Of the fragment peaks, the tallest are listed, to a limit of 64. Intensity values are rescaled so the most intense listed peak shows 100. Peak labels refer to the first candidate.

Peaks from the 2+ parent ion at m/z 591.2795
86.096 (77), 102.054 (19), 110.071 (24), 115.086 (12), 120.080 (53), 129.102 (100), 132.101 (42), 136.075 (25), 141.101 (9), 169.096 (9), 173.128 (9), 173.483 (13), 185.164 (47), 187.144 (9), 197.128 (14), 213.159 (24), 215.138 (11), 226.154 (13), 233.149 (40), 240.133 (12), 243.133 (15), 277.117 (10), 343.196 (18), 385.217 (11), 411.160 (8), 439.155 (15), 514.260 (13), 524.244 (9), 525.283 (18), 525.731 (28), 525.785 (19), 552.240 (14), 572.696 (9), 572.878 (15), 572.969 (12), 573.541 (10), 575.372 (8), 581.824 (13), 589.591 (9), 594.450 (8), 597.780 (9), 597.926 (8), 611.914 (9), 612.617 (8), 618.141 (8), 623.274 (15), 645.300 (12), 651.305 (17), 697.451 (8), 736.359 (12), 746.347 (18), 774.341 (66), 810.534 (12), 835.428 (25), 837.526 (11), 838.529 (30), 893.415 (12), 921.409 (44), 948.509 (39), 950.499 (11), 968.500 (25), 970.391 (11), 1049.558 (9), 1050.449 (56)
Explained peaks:
132.101 → y1 +I
385.217 → b3 +RID
514.260 → b4 +E
645.300 → b5 +M
774.341 → b6 +E
921.409 → b7 +F
1050.449 → b8 +E
525.731 → b8²⁺
243.133 → y2-H2O
746.347 → a6
893.415 → a7
86.096 → immonium L/I
102.054 → immonium E
120.080 → immonium F
Peptide call: RIDEMEFEI 0.99
Molecular formula: C51H80N12O18S
Monoisotopic mass: 1180.5434 Da
Mass error: +0.9 ppm
Explained intensity: 36%
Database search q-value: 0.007
From protein: Kinesin-like protein KIF27 (KIF27, Q86VH2)
Protein positions: 355-363
Organism: Homo sapiens

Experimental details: Origin (species): Homo sapiens. Sample conditions: run type: fraction series; strain: SK-N-MC expressing HLA-A*02:01; material: cells; health: Ewing sarcoma; treatment: interferon gamma; dose: 100 IU/mL; time: 24 h; extract: HLA class I peptides (bb7.2 immunoprecipitation); fraction: 7. These peptides were analyzed without prior protease digestion. How were the spectra acquired? On Orbitrap Fusion, using HCD.